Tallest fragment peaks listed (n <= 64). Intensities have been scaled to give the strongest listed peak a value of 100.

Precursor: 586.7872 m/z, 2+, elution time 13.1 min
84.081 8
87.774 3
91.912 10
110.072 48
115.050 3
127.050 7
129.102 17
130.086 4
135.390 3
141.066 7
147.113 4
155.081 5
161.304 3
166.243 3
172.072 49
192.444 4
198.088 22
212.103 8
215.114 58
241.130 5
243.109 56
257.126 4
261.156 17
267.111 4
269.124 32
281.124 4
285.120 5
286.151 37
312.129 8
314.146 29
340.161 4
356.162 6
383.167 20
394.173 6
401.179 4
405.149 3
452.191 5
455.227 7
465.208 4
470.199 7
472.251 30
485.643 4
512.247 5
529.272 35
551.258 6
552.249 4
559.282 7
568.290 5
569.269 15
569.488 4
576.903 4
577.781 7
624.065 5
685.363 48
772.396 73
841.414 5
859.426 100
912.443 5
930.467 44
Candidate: GGGAASSVGGPNGGK
Confidence in the match: near certain
Elemental formula: C46H77N17O19
Theoretical neutral mass: 1171.5582 Da
Precursor error: +1.4 ppm
Intensity explained: 78%
Backbone bonds with an ion: 10 of 14
Organism: Homo sapiens
Residues whose order the peaks leave open: V8-G9, P11-N12
What each peak is: y1 +K (147.11), y3 +GG (261.16), y5 +PN (472.25), y6 +G (529.27), y8 +VG (685.36), y9 +S (772.40), y10 +S (859.43), y11 +A (930.47), b2 +GG (115.05), b3 +G (172.07), b4 +A (243.11), b5 +A (314.15), b6 +S (401.18), y1-H2O (129.10), y1-NH3 (130.09), y5-NH3 (455.23), y6-NH3 (512.25), y10-H2O (841.41), b6-H2O (383.17), b7-H2O (470.20), b8-H2O (569.27), a4 (215.11), a5 (286.15), precursor-H2O++ (577.78), internal-GP (155.08), internal-PN (212.10), internal-GGAA (257.13), internal-GPN (269.12), imm(K-NH3) (84.08)

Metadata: Taxon: Homo sapiens. Experimental condition: strain: U2OS; treatment: hydroxyurea; time: 2 h; extract: His10-SUMO-2 conjugate purification (denaturing). The peptides result from digestion with trypsin. Ions fragmented via HCD.